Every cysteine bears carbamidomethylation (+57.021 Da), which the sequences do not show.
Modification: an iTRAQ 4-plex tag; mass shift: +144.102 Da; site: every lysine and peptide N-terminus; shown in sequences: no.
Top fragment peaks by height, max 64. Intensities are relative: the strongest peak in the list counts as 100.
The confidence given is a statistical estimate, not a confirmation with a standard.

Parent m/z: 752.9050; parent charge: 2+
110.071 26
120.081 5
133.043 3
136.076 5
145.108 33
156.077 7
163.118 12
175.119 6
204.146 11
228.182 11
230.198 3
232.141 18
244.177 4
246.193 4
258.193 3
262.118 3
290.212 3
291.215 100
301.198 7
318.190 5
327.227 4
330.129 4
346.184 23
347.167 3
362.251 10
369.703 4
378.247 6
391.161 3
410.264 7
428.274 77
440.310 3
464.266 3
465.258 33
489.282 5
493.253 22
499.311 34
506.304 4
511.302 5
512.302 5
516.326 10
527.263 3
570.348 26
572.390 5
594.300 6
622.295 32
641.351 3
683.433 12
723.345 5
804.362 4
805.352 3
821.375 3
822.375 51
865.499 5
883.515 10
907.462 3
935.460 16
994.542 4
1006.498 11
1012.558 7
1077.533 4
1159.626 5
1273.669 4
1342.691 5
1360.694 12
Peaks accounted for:
- 110.071: imm. H
- 120.081: imm. F
- 145.108: cleaved tag
- 204.146: a1
- 232.141: b1
- 262.118: int(NF)
- 291.215: y1
- 318.190: a2
- 330.129: int(EEA)
- 346.184: b2
- 391.161: int(NFE)
- 410.264: y2-H2O
- 428.274: y2
- 465.258: a3
- 493.253: b3
- 499.311: y3
- 570.348: y4
- 594.300: a4
- 622.295: b4
- 683.433: y5
- 804.362: b6-H2O
- 805.352: b6-NH3
- 822.375: b6
- 865.499: y7-H2O
- 883.515: y7
- 907.462: a7
- 935.460: b7
- 994.542: y8-H2O
- 1006.498: b8
- 1012.558: y8
- 1077.533: b9
- 1159.626: y9
- 1273.669: y10
Candidate peptides: {"SNFEEALAAHK": 0.99}
Mods: only the fixed ones
Elemental formula: C61[13C]6H105N17[15N]2O20
Theoretical neutral mass: 1503.7925 Da
Backbone bonds with an ion: 9 of 10
Organism: Mus musculus
Observed mass: 1503.795 Da
Order not fixed by the main ion series: E5-A6

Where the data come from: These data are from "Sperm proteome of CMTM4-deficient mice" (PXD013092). Organism of origin: Mus musculus. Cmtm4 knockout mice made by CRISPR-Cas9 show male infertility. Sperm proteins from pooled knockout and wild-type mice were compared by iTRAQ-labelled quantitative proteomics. Experimental condition: material: sperm; itraq mix: Cmtm4 knockout and wild type. Digestion protease: trypsin. The instrument was Q Exactive.